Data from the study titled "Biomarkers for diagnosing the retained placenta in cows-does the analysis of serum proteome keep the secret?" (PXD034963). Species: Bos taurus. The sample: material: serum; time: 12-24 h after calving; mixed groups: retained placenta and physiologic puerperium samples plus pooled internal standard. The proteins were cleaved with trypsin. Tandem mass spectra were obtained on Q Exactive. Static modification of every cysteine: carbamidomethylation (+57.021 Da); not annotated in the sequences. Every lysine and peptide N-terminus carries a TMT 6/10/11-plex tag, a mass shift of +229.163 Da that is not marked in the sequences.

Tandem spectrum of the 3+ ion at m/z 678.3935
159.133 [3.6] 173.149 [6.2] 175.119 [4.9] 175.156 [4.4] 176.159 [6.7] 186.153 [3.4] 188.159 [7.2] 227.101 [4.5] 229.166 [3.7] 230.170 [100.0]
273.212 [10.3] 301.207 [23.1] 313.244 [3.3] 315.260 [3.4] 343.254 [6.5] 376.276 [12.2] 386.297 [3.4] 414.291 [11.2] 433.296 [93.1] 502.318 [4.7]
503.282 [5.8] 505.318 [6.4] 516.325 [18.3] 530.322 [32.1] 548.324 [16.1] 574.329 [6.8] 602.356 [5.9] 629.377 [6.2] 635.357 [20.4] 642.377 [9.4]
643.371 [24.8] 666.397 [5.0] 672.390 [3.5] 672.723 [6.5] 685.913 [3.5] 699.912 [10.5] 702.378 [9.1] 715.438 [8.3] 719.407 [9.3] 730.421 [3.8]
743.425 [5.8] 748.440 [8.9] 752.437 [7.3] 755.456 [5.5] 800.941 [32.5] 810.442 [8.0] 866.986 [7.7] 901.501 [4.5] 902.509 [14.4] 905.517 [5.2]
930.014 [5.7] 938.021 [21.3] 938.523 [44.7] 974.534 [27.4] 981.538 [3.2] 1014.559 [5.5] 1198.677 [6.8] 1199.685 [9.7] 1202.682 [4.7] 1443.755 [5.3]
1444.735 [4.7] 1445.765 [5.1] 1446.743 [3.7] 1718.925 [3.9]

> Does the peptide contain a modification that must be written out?
Yes. What should be reported: deamidation on N10.

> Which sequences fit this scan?
ALCQKPEISN(deam)GK
Estimated confidence: 99%

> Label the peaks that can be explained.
{"internal PE": 227.101, "tag ion": 230.170, "a1": 273.212, "b1": 301.207, "y1": 376.276, "a2": 386.297, "b2": 414.291, "y2": 433.296, "b5^2": 530.322, "y3": 548.324, "y4": 635.357, "b7^2": 643.371, "y8^2": 666.397, "precursor-18^3": 672.390, "precursor-17^3": 672.723, "b8^2": 699.912, "b4": 702.378, "b9^2": 743.425, "y5": 748.440, "b10^2": 800.941, "y10^2": 810.442, "y11^2": 866.986, "y7": 974.534}

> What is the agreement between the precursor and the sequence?
From the calculated m/z, 678.3938, an error of -0.4 ppm follows.

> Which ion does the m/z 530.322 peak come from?
m/z 530.322 is labelled b5^2, which refers to the first 5 residues (ALCQK), charge 2+.

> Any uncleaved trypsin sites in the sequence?
No missed cleavages.